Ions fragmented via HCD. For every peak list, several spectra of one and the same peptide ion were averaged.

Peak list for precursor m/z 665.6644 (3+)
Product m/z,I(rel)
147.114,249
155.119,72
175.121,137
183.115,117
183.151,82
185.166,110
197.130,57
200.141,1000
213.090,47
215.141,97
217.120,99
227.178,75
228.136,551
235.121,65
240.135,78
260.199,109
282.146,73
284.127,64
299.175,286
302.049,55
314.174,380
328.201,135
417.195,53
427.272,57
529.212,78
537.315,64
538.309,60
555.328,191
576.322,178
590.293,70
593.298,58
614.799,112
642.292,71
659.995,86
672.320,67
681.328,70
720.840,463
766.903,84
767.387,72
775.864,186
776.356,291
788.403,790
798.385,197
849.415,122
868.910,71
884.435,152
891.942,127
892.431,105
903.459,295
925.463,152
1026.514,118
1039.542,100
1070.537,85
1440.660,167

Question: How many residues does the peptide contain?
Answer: The peptide has 18 residues.

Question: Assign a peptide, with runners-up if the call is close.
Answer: NLAKQPDAMTHPDGMQIK
Confidence: very strong, 99%

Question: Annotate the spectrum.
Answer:
ion	m/z
y1	147.114
a2	200.141
int PD	213.090
b2	228.136
int HP	235.121
y2	260.199
b3-NH3	282.146
int PDA	284.127
b3	299.175
int AKQ	328.201
b4	427.272
int PDGMQ	529.212
b5-H2O	537.315
b5-NH3	538.309
b5	555.328
y5	576.322
y11^2	614.799
int PDGMQI	642.292
prec-NH3^3	659.995
y12^2	672.320
y13^2	720.840
y14-H2O^2	775.864
y14-NH3^2	776.356
y7	788.403
y16^2	884.435
y8	925.463
y9	1026.514
b10	1070.537
y13	1440.660

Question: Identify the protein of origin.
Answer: DNA-binding transcriptional dual regulator CRP (crp, P0ACJ8), residues 150 to 167.